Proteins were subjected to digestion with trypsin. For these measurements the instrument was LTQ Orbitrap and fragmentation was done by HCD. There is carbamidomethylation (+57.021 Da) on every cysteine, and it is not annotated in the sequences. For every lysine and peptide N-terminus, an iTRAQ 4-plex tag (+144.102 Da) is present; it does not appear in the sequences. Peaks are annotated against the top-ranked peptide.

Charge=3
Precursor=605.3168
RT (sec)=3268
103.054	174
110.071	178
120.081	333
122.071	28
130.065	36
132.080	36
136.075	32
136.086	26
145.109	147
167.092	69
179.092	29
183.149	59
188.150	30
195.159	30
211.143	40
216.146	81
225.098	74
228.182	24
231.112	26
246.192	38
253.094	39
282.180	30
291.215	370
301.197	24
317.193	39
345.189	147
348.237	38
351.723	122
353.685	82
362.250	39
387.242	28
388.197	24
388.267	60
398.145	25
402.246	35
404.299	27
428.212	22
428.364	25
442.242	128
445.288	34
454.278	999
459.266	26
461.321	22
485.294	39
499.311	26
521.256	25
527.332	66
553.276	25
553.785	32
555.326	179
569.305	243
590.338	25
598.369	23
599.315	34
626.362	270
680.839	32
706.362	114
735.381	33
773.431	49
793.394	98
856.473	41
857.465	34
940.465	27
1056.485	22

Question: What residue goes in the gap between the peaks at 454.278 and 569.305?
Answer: Difference 115.027, in line with aspartate (D) (residue mass 115.027).

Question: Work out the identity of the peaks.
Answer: 454.278 = y2 | 291.215 = y1 | 120.081 = Imm-F | 626.362 = b5 | 569.305 = y3 | 555.326 = b4 | 110.071 = Imm-H | 145.109 = intact tag | 345.189 = b2 | 442.242 = b3 | 706.362 = y4 | 793.394 = y5 | 353.685 = y4^2+ | 216.146 = b1 | 225.098 = int(SH) | 527.332 = a4 | 183.149 = int(PL-CO) | 773.431 = b6 | 856.473 = b7-H2O | 211.143 = int(PL) | 317.193 = a2 | 253.094 = int(HD) | 599.315 = parent-H2O^3+ | 735.381 = y11^2+ | 136.075 = Imm-Y | 680.839 = b11^2+ | 188.150 = a1 | 282.180 = int(PLA) | 940.465 = y6 | 521.256 = y7^2+ | 388.197 = y5-H2O^2+ | 598.369 = a5

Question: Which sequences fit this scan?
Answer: AEPLAFTFSHDYK - 0.99

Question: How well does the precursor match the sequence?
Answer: Error -0.2 ppm vs. calculated m/z 605.3169.